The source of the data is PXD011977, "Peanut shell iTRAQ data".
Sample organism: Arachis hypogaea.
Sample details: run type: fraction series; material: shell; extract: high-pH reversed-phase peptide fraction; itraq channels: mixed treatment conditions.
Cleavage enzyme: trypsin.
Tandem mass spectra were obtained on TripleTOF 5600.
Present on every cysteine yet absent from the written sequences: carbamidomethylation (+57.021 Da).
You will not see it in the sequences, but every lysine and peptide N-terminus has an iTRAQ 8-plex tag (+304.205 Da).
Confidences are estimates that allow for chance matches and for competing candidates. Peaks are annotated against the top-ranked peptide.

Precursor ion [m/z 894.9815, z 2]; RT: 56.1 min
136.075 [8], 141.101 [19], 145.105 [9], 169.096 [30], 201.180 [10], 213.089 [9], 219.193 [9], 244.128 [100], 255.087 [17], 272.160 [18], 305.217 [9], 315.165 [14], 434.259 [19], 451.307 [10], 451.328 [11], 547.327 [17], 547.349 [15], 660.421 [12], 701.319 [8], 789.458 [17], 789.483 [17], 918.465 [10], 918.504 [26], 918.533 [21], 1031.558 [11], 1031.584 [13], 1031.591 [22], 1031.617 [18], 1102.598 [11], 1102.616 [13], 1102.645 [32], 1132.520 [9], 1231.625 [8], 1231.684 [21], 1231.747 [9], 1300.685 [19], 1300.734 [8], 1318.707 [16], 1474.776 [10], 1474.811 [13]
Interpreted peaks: 244.128 [y3 +PAG]; 315.165 [y4 +A]; 434.259 [b1 +E]; 547.349 [b2 +L]; 660.421 [b3 +L]; 789.458 [b4 +E]; 918.504 [b5 +E]; 1031.591 [b6 +L]; 1102.616 [b7 +A]; 1231.684 [b8 +E]; 1318.707 [b9 +S]; 1474.811 [b11 +VG]; 1300.685 [b9-H2O]; 141.101 [int AP-CO]; 169.096 [int AP]
Putative IDs:
1. ELLEELAESVGAPAG (99%)
Modified residues: only the fixed ones; Calculated monoisotopic mass: 1787.9460 Da; Precursor mass error: +1.4 ppm; Backbone bonds with an ion: 11 of 14; Precursor neutral mass: 1787.948 Da; Stretches of unproven order: V10-G11, P13-G15